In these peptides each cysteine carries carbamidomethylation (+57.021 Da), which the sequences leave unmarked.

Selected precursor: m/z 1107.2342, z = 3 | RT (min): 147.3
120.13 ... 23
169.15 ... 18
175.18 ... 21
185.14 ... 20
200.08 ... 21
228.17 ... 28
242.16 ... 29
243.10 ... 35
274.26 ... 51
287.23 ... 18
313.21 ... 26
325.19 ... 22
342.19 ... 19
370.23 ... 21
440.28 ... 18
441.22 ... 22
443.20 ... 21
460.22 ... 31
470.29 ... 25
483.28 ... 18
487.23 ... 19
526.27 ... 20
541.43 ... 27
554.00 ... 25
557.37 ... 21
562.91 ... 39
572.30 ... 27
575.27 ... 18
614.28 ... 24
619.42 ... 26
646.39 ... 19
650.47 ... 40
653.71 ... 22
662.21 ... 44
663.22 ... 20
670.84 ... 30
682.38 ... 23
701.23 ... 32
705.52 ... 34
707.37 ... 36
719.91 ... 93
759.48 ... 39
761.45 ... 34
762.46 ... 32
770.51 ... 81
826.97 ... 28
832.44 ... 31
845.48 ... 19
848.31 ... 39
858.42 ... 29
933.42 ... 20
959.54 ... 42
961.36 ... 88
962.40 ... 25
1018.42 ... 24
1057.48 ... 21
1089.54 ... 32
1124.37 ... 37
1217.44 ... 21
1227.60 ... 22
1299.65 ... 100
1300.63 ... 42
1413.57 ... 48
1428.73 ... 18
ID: (-17.03)-QHGHEEFIYLSGGILEVQPGSVTVLADTAIR (high)
Theoretical neutral mass: 3318.6885 Da; Error: -2.3 ppm; Intensity explained: 44%; Bond coverage: 15 of 30; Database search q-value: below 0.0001; Precursor neutral mass: 3318.681 Da; Residues the ladder does not order: Q1-E5, S11-G13, I14-Q18, P19-V22, T28-I30
Ion assignments: Imm-F (120.13) | y1 (175.18) | y3-17 (342.19) | b4 or y4-17 (443.20) | y4 (460.22) | b9^2 (562.91) | b5 (572.30) | y5 (575.27) | b10^2 (619.42) | y6 (646.39) | y13^2 (650.47) | b6 (701.23) | b13^2 (719.91) | y7 (759.48) | b7 (848.31) | y8 (858.42) | a8 (933.42) | y9 (959.54) | b8 (961.36) | b8 M+1 (962.40) | b9 (1124.37) | y13 (1299.65) | y13 M+1 (1300.63)

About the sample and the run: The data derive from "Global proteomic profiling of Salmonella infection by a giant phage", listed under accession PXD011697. Recorded for this sample: organism: Salmonella enterica serovar Typhimurium; material: cells; medium: M9CA medium with glucose. Digestion enzyme: trypsin. The mass spectrometer used for acquisition was Orbitrap Fusion Lumos. Expect fragment mass errors of up to 0.5 m/z.